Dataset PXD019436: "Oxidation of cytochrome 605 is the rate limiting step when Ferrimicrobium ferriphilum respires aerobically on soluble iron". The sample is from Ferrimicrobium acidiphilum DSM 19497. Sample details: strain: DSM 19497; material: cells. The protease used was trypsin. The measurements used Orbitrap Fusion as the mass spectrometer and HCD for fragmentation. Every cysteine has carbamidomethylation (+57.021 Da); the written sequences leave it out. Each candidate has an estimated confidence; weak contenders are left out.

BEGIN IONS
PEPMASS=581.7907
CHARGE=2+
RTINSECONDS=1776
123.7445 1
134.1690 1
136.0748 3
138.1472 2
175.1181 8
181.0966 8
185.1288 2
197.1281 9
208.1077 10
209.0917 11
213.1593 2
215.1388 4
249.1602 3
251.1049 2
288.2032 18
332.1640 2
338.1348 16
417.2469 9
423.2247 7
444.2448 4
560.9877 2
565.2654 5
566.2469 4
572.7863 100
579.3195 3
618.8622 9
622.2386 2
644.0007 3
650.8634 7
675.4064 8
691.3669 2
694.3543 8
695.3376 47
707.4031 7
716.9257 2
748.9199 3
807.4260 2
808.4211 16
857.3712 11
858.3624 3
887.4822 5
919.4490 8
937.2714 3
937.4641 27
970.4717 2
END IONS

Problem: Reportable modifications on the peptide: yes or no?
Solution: Yes, this peptide has deamidation on Q7.

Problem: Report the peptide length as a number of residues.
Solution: 9 residues long.

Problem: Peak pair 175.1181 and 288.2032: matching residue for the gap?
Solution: Measured gap 113.0851 versus residue mass 113.0841: a match to leucine or isoleucine (L/I).

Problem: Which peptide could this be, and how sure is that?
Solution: QPEIDYQ(deam)LR
Confidence in the match: very high, 99%

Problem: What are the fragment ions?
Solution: 136.0748: immonium Y, 175.1181: y1, 208.1077: b2-H2O, 209.0917: b2-NH3, 288.2032: y2, 338.1348: b3-NH3, 417.2469: y3, 565.2654: b5-H2O, 566.2469: b5-NH3, 572.7863: prec-H2O++, 695.3376: y5, 808.4211: y6, 857.3712: b7-H2O, 919.4490: y7-H2O, 937.4641: y7

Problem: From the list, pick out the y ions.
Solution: y1, y2, y3, y5, y6 and y7.

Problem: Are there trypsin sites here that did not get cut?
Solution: The peptide contains none.

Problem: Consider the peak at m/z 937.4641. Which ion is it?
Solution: The ion y7 accounts for m/z 937.4641: the last 7 residues (EIDYQLR), charge 1+.